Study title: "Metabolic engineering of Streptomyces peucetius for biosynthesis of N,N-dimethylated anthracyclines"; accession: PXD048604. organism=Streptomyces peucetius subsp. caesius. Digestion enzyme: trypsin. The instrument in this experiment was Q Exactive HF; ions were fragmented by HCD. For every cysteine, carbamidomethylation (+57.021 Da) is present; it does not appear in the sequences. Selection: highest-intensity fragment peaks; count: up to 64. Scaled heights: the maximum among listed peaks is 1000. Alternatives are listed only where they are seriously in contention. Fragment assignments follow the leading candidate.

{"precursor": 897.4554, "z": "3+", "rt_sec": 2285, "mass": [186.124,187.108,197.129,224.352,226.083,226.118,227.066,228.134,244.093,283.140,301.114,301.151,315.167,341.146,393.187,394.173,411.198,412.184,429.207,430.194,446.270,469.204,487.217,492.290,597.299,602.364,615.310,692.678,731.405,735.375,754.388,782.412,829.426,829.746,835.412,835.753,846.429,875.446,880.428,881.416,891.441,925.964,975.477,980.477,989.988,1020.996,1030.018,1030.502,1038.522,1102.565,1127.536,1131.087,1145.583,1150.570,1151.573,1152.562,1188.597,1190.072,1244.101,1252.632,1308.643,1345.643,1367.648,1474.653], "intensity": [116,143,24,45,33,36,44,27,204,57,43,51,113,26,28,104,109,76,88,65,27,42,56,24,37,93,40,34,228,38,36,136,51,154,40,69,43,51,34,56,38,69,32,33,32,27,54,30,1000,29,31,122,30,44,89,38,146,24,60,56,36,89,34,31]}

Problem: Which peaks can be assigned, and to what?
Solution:
446.270  y4
602.364  y6 +GV
731.405  y7 +E
846.429  y8 +D
975.477  y9 +E
1145.583  y11 +GL
1308.643  y12 +Y
782.412  y14²⁺ +VR
875.446  y16²⁺ +GE
925.964  y17²⁺ +T
989.988  y18²⁺ +Q
1038.522  y19²⁺ +P
1102.565  y20²⁺ +K
1131.087  y21²⁺ +G
1188.597  y22²⁺ +D
1252.632  y23²⁺ +Q
187.108  b2 +SV
315.167  b3 +Q
430.194  b4 +D
487.217  b5 +G
615.310  b6 +K
1127.536  b11
980.477  b18²⁺
1030.018  y19-NH3²⁺
1244.101  y23-NH3²⁺
412.184  b4-H2O
469.204  b5-H2O
597.299  b6-H2O
891.441  parent-H2O³⁺
186.124  int GK
226.118  int PQ
228.134  int VQ
244.093  int QD
301.114  int QDG
301.151  int DGK
429.207  int QDGK

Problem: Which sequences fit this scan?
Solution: SVQDGKPQTGEVRYGLEDEGVALSR
Match probability: 99%

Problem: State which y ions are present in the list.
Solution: y4, y6, y7, y8, y9, y11, y12, y14, y16, y17, y18, y19, y20, y21, y22 and y23.

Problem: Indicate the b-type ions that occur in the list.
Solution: b2, b3, b4, b5, b6, b11 and b18.

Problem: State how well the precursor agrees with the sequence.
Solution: Error in ppm: +5.1 (calculated m/z 897.4509).